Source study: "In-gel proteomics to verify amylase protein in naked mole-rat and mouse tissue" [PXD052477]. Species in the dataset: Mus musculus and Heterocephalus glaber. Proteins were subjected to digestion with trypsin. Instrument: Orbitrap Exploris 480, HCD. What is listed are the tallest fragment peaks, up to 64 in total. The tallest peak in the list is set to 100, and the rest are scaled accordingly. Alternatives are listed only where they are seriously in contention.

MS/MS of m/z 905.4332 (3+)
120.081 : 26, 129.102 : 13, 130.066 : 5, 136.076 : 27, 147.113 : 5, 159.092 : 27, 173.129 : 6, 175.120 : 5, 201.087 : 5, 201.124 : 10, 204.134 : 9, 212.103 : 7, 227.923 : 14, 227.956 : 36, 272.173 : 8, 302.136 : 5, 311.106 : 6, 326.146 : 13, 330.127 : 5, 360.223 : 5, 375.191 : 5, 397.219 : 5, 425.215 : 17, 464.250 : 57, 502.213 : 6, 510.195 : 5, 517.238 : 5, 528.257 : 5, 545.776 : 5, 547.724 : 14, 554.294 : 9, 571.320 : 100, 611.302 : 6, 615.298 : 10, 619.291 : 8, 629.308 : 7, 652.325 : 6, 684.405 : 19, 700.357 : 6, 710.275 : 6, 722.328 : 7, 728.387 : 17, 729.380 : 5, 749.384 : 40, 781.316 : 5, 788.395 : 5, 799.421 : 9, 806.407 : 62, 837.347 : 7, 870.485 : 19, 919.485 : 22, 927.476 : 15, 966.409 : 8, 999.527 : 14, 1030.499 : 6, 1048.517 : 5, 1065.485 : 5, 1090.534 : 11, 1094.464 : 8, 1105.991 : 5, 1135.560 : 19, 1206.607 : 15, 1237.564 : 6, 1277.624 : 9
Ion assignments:
129.102  y(1)-H2O
136.076  Y immonium
147.113  y(1)
173.129  a(2)
201.087  internal AE
201.124  b(2)
204.134  y(2)
311.106  internal YM[Oxidation]
375.191  y(7)++
464.250  y(4)
502.213  b(5)
615.298  b(6)
652.325  y(6)
728.387  b(7)
749.384  y(7)
788.395  y(8)-H2O
799.421  b(8)
806.407  y(8)
919.485  y(9)
927.476  b(9)
1048.517  y(10)
1090.534  b(10)
1135.560  y(11)
1206.607  y(12)
1237.564  b(11)
1277.624  y(13)
Putative IDs: {"VTN[Deamidated]GELLAQYM[Oxidation]AEAASELGPSTPYGK": "fairly high, 95%"}
Formula: C118H184N28O43S
Calculated monoisotopic mass: 2713.2793 Da
Mass error: -0.6 ppm
Backbone bonds with an ion: 19 of 25
Organism: Mus musculus